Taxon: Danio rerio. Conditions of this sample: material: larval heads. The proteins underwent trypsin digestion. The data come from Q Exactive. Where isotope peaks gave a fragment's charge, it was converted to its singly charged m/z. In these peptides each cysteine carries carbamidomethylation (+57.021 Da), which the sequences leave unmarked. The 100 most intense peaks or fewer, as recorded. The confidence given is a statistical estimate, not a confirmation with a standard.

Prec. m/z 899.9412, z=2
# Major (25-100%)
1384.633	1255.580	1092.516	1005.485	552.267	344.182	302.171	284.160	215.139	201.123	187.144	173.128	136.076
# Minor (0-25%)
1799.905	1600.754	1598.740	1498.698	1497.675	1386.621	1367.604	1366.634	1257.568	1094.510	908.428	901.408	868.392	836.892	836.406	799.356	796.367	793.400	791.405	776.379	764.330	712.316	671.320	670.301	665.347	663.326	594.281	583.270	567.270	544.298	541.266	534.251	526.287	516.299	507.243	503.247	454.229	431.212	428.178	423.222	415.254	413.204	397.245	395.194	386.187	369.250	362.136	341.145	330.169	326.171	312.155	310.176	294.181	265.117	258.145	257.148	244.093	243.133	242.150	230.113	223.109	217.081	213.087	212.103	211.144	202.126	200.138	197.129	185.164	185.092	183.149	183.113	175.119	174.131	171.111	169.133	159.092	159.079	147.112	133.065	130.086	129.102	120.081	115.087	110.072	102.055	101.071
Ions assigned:
y8 1005.485
y9 1092.516
a2 173.128
y10 1255.580
b3-H2O 284.160
b2 201.123
b3 302.171
int(IT-CO) 187.144
int(IT) 215.139
y11 1384.633
int(TLE) 344.182
Imm-Y 136.076
y4 552.267
b4-H2O 397.245
Imm-F 120.081
int(PDQ) 341.145
y1 147.112
y2 294.181
y1-H2O 129.102
int(LE) 243.133
int(PDQIEE) 712.316
y6 793.400
y1-NH3 130.086
b5-H2O 526.287
y5 665.347
int(PDQI) 454.229
int(IT-H2O) 197.129
int(PDQIE) 583.270
Imm-Q 101.071
int(SPDQ) 428.178
Imm-E 102.055
int(PD) 213.087
b4 415.254
b7-H2O 776.379
a5 516.299
b5 544.298
a2 isotope 174.131
y8++ 503.247
y3 423.222
y13 1598.740
y4-H2O 534.251
y11-NH3 1367.604
y7 908.428
int(SP) 185.092
int(TLE-H2O) 326.171
int(TLEY) 507.243
int(DQ) 244.093
b2 isotope 202.126
int(QI) 242.150
b2-H2O 183.113
Proposed peptide: SITLEYSPDQIEEFK
Confidence: almost certain, 99%
Other contenders: none in contention
Molecular formula: C81H123N17O29 | Monoisotopic mass: 1797.8673 Da | Precursor mass error: +0.3 ppm | Explained intensity: 81% | Bonds covered: 13 of 14 | Protein: Myosin light chain 3, skeletal muscle isoform-like (LOC141385692, A0AC58JMT9) | Position in protein: 49-63 | Observed mass: 1797.868 Da | Order taken from the database: S1-I2